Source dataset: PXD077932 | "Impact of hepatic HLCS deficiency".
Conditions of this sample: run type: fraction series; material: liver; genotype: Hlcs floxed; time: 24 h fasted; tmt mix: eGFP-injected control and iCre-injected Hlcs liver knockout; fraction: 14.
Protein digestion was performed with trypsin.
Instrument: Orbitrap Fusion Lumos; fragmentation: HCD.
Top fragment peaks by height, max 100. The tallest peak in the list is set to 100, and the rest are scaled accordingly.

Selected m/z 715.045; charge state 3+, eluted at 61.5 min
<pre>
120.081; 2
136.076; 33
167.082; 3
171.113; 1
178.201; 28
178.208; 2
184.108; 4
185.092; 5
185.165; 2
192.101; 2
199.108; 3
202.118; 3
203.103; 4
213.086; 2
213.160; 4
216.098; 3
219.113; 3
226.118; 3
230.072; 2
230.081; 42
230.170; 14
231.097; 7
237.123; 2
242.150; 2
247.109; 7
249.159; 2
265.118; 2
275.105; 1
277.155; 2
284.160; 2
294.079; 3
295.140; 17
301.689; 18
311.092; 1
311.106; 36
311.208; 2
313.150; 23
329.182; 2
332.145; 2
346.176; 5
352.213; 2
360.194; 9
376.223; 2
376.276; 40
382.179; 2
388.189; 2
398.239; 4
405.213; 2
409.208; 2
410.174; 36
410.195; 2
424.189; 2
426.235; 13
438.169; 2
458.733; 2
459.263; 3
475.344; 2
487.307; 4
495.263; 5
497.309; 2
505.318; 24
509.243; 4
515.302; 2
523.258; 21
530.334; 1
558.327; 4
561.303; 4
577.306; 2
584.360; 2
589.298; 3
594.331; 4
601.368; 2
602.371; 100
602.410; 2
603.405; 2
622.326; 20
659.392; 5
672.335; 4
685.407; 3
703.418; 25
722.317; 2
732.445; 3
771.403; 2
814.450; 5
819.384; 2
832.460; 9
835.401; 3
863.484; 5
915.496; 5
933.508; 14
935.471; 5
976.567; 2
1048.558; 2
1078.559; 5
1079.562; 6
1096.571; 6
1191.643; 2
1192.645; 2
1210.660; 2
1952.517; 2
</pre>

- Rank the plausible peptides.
  YM(ox)VLVPSQLYTETPEK(tmt), 99%

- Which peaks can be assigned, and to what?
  {"y1": 376.28, "y2": 505.32, "y3": 602.37, "y3^2": 301.69, "y4": 703.42, "y4^2": 352.21, "y5": 832.46, "y6": 933.51, "y7": 1096.57, "b2": 311.11, "b3": 410.17, "b4": 523.26, "b5": 622.33, "y2-18": 487.31, "y3-18": 584.36, "y4-18": 685.41, "y5-18": 814.45, "y6-18": 915.50, "y7-18": 1078.56, "y8-18": 1191.64, "b2-64": 247.11, "b3-64": 346.18, "b4-64": 459.26, "b5-64": 558.33, "a3": 382.18, "a4": 495.26, "a5": 594.33, "internal PS-18": 167.08, "internal TP-28": 171.11, "internal PS": 185.09, "internal VL-28": 185.17, "internal TP": 199.11, "internal TE-28": 203.10, "internal TE-18": 213.09, "internal VL": 213.16, "internal SQ": 216.10, "internal TE": 231.10, "internal YT-28": 237.12, "internal QL": 242.15, "internal LY-28": 249.16, "internal YT": 265.12, "internal LY": 277.16, "internal VPS": 284.16, "internal PSQ-18": 295.14, "internal PSQ": 313.15, "internal SQL": 329.18, "internal TET": 332.15, "internal M(ox)VL": 360.19, "internal QLY": 405.21, "internal PSQL": 426.24, "internal PSQLY": 589.30, "imm(Y)": 136.08, "tag ion": 230.17, "y7-18 iso1": 1079.56, "y8-18 iso1": 1192.65}

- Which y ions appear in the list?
  y1, y2, y3, y4, y5, y6 and y7.

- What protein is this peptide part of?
  Murinoglobulin-1 (Mug1, P28665), residues 31 to 46 (other genes whose proteins hold it: 2).

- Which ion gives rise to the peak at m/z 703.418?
  The ion y4 gives the peak at m/z 703.418; it corresponds to the last 4 residues (TPEK), charge 1+.

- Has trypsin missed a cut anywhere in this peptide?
  No missed sites.